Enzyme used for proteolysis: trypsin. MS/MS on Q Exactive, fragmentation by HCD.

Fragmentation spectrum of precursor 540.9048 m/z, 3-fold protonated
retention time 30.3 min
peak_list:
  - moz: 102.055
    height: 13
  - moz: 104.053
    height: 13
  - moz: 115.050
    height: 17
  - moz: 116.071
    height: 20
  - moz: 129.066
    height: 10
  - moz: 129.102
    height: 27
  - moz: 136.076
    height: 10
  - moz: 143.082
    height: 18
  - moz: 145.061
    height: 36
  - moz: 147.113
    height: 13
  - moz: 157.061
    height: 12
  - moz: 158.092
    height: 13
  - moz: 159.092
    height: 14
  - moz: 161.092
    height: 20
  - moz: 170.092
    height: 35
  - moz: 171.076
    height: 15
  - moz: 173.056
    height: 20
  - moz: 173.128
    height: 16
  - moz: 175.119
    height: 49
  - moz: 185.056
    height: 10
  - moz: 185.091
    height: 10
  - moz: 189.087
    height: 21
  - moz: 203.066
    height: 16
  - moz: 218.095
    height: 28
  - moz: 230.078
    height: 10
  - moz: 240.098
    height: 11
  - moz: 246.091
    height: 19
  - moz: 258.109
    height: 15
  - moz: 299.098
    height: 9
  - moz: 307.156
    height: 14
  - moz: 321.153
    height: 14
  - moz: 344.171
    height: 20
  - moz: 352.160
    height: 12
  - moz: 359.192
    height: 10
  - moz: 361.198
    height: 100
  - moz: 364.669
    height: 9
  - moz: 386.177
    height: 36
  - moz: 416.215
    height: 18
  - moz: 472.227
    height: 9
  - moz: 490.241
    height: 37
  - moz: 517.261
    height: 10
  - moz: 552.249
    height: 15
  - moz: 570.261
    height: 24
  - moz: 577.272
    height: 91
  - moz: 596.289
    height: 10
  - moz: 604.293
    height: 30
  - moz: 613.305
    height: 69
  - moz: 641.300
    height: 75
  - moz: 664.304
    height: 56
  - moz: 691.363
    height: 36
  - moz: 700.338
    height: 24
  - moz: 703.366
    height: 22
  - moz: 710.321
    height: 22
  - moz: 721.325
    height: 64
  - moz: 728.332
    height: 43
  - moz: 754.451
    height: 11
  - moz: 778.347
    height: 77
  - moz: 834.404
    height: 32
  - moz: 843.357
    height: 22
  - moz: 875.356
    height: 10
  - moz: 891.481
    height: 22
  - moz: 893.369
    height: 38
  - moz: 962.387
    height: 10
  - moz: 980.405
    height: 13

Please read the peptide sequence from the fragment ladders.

Given a precursor m/z of 540.9048 and a charge of 3+, the neutral mass equals 1619.693 Da.

Stepping through the y ions from the C-terminus, beginning from water plus a proton (19.018):
y1 175.119: +156.101 = R
y2 361.198: +186.079 = W
y3 490.241: +129.043 = E
y4 577.272: +87.031 = S
y5 664.304: +87.032 = S
y6 721.325: +57.021 = G
y7 778.347: +57.022 = G
y8 893.369: +115.022 = a gap consistent with D
y9 980.405: +87.036 = S
Gap from the last y ion to MH+: 640.29 = a gap (residues unknown)

b series (read from the N-terminus; start 1.007, a proton):
b 115.050: +114.043 = a gap consistent with N, or G + G
b 230.078: +115.028 = D
b 386.177: +156.099 = R
b 570.261: +184.084 = tentatively P + S, order unknown
b 641.300: +71.039 = A
b 728.332: +87.032 = S
b 843.357: +115.025 = a gap consistent with D

Partial sequence: {114.043}DR{184.084}AS{115.025}GGSSEWR.

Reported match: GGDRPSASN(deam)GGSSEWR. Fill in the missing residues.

Gap 114.043 -> GG (114.043)
Gap 184.084 -> PS (184.085)
Gap 115.025 -> N(deam) (115.027)
Its calculated mass is 1619.692 Da, and the precursor gives 1619.693.

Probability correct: 0.99
Assignments: 102.055 is imm E, 115.050 is b2, 145.061 is internal-GS, 158.092 is y1-NH3, 159.092 is imm W, 173.056 is internal-GD, 175.119 is y1, 185.056 is internal-SN(deam)-H2O, 185.091 is internal-PS, 203.066 is internal-SN(deam), 230.078 is b3, 321.153 is b7++, 344.171 is y2-NH3, 352.160 is y6-H2O++, 361.198 is y2, 364.669 is b8++, 386.177 is b4, 472.227 is y3-H2O, 490.241 is y3, 552.249 is b6-H2O, 570.261 is b6, 577.272 is y4, 613.305 is a7, 641.300 is b7, 664.304 is y5, 700.338 is a8, 710.321 is b8-H2O, 721.325 is y6, 728.332 is b8, 778.347 is y7, 843.357 is b9, 875.356 is y8-H2O, 893.369 is y8, 962.387 is y9-H2O, 980.405 is y9